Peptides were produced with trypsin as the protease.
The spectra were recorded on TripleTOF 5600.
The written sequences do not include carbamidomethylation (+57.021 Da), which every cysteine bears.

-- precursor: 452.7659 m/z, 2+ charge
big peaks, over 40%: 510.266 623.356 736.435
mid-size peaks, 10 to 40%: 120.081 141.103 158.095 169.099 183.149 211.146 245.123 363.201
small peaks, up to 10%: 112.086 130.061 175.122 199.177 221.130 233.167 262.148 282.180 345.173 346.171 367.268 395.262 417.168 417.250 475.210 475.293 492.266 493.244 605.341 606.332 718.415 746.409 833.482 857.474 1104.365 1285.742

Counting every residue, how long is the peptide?
Length: 8 residues.

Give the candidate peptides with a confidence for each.
1. APLLFTSR, probability 0.99

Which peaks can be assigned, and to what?
* 112.086 = Imm-R-NH3
* 120.081 = Imm-F
* 141.103 = a2
* 158.095 = y1-NH3
* 169.099 = b2
* 175.122 = y1
* 183.149 = internal PL-CO
* 211.146 = internal PL
* 245.123 = y2-NH3
* 262.148 = y2
* 282.180 = b3
* 346.171 = y3-NH3
* 363.201 = y3
* 367.268 = a4
* 395.262 = b4
* 417.250 = y7^2
* 475.293 = internal LLFT
* 492.266 = y4-H2O
* 493.244 = y4-NH3
* 510.266 = y4
* 605.341 = y5-H2O
* 606.332 = y5-NH3
* 623.356 = y5
* 718.415 = y6-H2O
* 736.435 = y6
* 833.482 = y7

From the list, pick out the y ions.
y1, y2, y3, y4, y5, y6 and y7.

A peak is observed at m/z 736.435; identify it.
m/z 736.435 = y6; the last 6 residues (LLFTSR), charge 1+.